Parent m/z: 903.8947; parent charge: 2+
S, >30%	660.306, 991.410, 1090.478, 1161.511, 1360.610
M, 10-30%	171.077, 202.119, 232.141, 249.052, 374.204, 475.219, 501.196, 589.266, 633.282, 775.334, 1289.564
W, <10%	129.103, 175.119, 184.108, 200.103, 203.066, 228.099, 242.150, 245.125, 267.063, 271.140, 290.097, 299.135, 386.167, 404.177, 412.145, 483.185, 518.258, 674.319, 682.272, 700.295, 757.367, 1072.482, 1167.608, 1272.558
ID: SDSR[+0.9840]AQAVSEDAGGNEGR
Certainty: almost certain, 99%
Mods: citrullination on R4 | Formula: C68H111N25O33 | Calculated mass: 1805.7776 Da | Share of listed intensity explained: 69% | Cleavages seen: 12 of 17 | Precursor neutral mass: 1805.775 Da | Residues whose order the peaks leave open: S1-D2, S9-E10, G13-E16
Assigned peaks:
991.410  y10
1090.478  y11
1161.511  y12
660.306  y7
1360.610  y14
1289.564  y13
775.334  y8
589.266  y6
232.141  y2
501.196  b5-NH3
175.119  y1
700.295  b7-NH3
203.066  b2
245.125  internal-SR[+0.9840]
290.097  b3
271.140  internal-AQA
200.103  internal-AQ
1272.558  y13-NH3

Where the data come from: Derived from Homo sapiens. The peptides result from digestion with trypsin. MS2 fragmentation method: HCD.